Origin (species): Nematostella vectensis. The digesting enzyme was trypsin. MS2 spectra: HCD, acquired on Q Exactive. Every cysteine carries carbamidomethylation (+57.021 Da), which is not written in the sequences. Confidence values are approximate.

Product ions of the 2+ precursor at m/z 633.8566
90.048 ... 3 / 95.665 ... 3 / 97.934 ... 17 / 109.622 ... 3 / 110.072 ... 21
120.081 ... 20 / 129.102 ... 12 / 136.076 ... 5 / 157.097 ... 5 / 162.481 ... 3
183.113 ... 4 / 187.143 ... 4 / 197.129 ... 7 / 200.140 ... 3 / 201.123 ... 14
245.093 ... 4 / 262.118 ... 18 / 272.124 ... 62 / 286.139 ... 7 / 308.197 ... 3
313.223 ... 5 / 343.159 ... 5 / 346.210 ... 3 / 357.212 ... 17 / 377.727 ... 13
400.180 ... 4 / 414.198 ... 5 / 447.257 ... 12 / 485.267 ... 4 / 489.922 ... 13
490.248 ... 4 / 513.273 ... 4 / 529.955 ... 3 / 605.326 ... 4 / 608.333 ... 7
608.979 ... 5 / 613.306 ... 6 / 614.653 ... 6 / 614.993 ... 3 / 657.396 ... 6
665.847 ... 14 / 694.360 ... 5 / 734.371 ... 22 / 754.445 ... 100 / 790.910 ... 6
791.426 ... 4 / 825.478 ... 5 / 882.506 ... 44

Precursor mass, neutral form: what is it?
Neutral mass = 2 × (m/z − 1.00728) = 1265.699 Da.

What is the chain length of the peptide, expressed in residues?
Number of residues: 13.

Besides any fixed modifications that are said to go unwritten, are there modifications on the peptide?
No.

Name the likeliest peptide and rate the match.
VGDIGAPPITQAK
Match probability: 99%
Not ruled out: -

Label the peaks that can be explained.
346.210 (y3); 447.257 (y4); 657.396 (y6); 754.445 (y7); 377.727 (y7++); 825.478 (y8); 882.506 (y9); 157.097 (b2); 272.124 (b3); 513.273 (b6); 200.140 (y2-H2O); 201.123 (y2-NH3); 129.102 (a2); 286.139 (GDI internal); 308.197 (PPI internal); 343.159 (GDIG internal)

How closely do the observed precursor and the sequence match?
The calculated m/z comes out at 633.8563, for an error of +0.5 ppm.